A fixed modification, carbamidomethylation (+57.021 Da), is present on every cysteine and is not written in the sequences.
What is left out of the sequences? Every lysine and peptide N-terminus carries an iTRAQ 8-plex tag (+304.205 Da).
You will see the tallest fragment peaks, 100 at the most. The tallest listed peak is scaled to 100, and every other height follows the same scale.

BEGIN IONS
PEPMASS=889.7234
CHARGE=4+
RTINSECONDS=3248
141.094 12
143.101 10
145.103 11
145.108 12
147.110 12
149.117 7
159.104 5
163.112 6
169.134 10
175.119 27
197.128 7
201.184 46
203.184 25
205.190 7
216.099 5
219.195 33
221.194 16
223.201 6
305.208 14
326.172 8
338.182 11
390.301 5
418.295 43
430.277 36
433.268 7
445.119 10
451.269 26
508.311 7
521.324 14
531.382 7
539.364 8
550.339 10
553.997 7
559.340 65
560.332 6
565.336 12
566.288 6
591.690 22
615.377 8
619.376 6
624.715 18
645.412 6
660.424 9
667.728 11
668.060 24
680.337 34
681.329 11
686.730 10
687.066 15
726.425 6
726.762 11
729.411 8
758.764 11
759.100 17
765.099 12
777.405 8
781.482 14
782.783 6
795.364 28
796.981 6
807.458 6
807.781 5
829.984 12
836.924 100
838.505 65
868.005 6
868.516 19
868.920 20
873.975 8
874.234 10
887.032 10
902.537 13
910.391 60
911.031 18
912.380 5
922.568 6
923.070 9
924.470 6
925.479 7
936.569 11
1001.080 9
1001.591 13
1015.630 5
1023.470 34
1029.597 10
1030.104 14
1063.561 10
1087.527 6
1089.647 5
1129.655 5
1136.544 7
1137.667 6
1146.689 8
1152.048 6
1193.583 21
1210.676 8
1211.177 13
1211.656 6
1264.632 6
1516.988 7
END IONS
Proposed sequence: RQLAELNKNPVEGFSAGLIDDNDLYR
Chance of being right: 0.90
Competing matches: none
Modified residues: only the fixed ones | Chemical formula: C142[13C]14H251N43[15N]2O49 | Calculated monoisotopic mass: 3554.8943 Da | Precursor error: -8.4 ppm | Share of listed intensity explained: 50% | Backbone bonds with an ion: 20 of 25 | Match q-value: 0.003 | Protein: Ubiquitin-conjugating enzyme E2 G1 (Ube2g1, P62255) | Neutral mass: 3554.864 Da | Order not fixed by the main ion series: R1-E5, F14-S15
Fragment assignments:
| m/z | ion |
|---|---|
| 169.134 | int(PV-CO) |
| 175.119 | y1 |
| 197.128 | int(PV) |
| 216.099 | int(SAG) |
| 305.208 | intact tag |
| 326.172 | int(PVE) |
| 338.182 | y2 |
| 451.269 | y3 |
| 508.311 | b6²⁺ |
| 521.324 | b8³⁺ |
| 559.340 | b9³⁺ |
| 565.336 | b7²⁺ |
| 566.288 | y4 |
| 591.690 | b10³⁺ |
| 624.715 | b11³⁺ |
| 667.728 | b12³⁺ |
| 668.060 | b12³⁺ M+1 |
| 680.337 | y5 |
| 681.329 | y5 M+1 |
| 686.730 | b13³⁺ |
| 687.066 | b13³⁺ M+1 |
| 781.482 | b8²⁺ |
| 795.364 | y6 |
| 807.458 | b17³⁺ |
| 807.781 | b17³⁺ M+1 |
| 829.984 | b9-NH3²⁺ |
| 838.505 | b9²⁺ |
| 887.032 | b10²⁺ |
| 902.537 | b5 |
| 910.391 | y7 |
| 936.569 | b11²⁺ |
| 1001.080 | b12²⁺ |
| 1001.591 | b12²⁺ M+1 |
| 1015.630 | b6 |
| 1023.470 | y8 |
| 1029.597 | b13²⁺ |
| 1030.104 | b13²⁺ M+1 |
| 1129.655 | b7 |
| 1136.544 | y9 |
| 1193.583 | y10 |
| 1210.676 | b17²⁺ |
| 1211.177 | b17²⁺ M+1 |
| 1264.632 | y11 |

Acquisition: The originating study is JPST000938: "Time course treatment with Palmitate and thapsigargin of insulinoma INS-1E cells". Taxonomy: Rattus rattus. Experimental condition: material: INS-1E insulinoma cells; strain: INS-1E. The protease here was trypsin. Instrument used: LTQ Orbitrap Velos. Fragmentation used: HCD.